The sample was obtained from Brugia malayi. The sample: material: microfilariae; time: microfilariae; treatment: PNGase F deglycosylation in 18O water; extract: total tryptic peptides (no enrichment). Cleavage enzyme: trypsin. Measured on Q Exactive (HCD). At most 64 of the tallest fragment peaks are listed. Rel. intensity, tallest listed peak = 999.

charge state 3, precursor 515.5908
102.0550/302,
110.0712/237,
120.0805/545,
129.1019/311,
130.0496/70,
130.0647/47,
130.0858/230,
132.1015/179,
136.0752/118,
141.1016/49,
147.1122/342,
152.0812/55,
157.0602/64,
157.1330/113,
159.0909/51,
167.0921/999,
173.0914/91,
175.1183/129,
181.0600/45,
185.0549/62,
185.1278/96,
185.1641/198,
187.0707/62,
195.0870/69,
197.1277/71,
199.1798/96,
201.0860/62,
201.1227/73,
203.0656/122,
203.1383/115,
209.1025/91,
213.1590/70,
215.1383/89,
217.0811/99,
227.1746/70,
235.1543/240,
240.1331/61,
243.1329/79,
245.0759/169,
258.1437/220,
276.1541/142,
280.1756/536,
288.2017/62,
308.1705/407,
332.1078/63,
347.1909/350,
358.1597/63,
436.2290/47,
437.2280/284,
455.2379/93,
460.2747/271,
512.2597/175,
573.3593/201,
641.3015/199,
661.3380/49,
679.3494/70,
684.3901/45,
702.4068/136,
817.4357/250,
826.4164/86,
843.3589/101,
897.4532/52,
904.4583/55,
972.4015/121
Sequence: H(cam)IFGESDELIAEK
Est. probability: 0.70
Not ruled out: (cam)-HIFGESDELIAEK (0.15)
The site of the modification is ambiguous.
Protein match: Triosephosphate isomerase (bma-tpi-1, A0A0J9YA50); Position in protein: 99-111; Protein's organism: Brugia malayi
Peaks accounted for, assuming the first:
102.0550/302 Imm-E,
110.0712/237 Imm-H,
120.0805/545 Imm-F,
129.1019/311 y1-18,
130.0496/70 ?,
130.0647/47 ?,
130.0858/230 y1-17,
132.1015/179 ?,
136.0752/118 ?,
141.1016/49 ?,
147.1122/342 y1,
152.0812/55 ?,
157.0602/64 ?,
157.1330/113 int(IA-28),
159.0909/51 ?,
167.0921/999 a1,
173.0914/91 int(AE-28),
175.1183/129 ?,
181.0600/45 ?,
185.0549/62 int(SD-18),
185.1278/96 int(IA),
185.1641/198 ?,
187.0707/62 int(GE),
195.0870/69 ?,
197.1277/71 ?,
199.1798/96 int(LI-28),
201.0860/62 int(AE),
201.1227/73 ?,
203.0656/122 int(SD),
203.1383/115 ?,
209.1025/91 ?,
213.1590/70 ?,
215.1383/89 int(EL-28),
217.0811/99 int(ES),
227.1746/70 int(LI),
235.1543/240 ?,
240.1331/61 ?,
243.1329/79 int(EL),
245.0759/169 int(DE),
258.1437/220 y2-18,
276.1541/142 y2,
280.1756/536 a2,
288.2017/62 ?,
308.1705/407 b2,
332.1078/63 int(ESD),
347.1909/350 y3,
358.1597/63 int(DEL),
436.2290/47 ?,
437.2280/284 b3-18,
455.2379/93 b3,
460.2747/271 y4,
512.2597/175 b4,
573.3593/201 y5,
641.3015/199 b5,
661.3380/49 ?,
679.3494/70 ?,
684.3901/45 y6-18,
702.4068/136 y6,
817.4357/250 ?,
826.4164/86 ?,
843.3589/101 b7,
897.4532/52 ?,
904.4583/55 y8,
972.4015/121 b8